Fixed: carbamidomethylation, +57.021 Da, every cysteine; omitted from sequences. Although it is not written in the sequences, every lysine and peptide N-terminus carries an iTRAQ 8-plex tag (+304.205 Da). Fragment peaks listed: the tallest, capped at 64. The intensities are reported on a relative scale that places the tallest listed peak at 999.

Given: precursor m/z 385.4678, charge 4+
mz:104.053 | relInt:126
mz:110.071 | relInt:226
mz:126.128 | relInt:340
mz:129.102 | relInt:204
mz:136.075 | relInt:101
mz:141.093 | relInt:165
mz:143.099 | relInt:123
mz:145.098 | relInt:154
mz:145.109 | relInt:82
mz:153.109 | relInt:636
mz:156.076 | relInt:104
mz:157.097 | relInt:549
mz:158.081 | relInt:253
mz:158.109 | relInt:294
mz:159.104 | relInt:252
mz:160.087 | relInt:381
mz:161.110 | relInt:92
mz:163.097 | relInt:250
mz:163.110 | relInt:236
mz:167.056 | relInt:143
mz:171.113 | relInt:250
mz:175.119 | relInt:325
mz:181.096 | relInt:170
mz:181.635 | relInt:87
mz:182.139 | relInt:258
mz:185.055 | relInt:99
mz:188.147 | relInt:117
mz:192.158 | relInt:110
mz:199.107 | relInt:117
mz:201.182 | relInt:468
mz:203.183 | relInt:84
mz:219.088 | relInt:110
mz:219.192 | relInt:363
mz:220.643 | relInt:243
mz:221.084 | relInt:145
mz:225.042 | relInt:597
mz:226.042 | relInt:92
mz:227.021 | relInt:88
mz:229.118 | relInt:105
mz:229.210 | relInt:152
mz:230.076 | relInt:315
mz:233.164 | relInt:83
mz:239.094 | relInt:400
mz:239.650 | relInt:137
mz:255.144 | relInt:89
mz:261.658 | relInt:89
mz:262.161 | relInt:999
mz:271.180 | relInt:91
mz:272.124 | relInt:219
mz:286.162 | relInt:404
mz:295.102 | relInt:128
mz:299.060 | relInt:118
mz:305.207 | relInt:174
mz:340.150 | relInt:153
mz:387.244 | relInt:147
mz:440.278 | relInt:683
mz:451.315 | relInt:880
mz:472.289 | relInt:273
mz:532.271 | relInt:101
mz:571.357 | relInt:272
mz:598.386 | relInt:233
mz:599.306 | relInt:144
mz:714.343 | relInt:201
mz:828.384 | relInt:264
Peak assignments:
- imm(M), 104.053
- imm(Y), 136.075
- a1, 440.278
- y1, 451.315
- y2, 598.386
- b3, 714.343
- b4, 828.384
Top hit: YMDNIFK
Reliability: 99%
Elemental formula: C57[13C]14H111N15[15N]2O18S | Monoisotopic mass: 1537.8424 Da | Intensity explained: 16% | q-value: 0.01 | Neutral mass: 1537.842 Da | Stretches of unproven order: Y1-D3

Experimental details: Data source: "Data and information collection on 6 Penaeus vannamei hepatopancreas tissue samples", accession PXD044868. Source species: Penaeus vannamei. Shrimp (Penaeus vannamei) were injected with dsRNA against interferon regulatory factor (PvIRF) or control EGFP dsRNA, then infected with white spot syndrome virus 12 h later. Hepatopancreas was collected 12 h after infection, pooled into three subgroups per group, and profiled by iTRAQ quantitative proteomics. The sample: material: hepatopancreas; treatment: white spot syndrome virus infection; time: 12 h post infection. Digestion protease: trypsin. Mass spectrometer used: Q Exactive HF.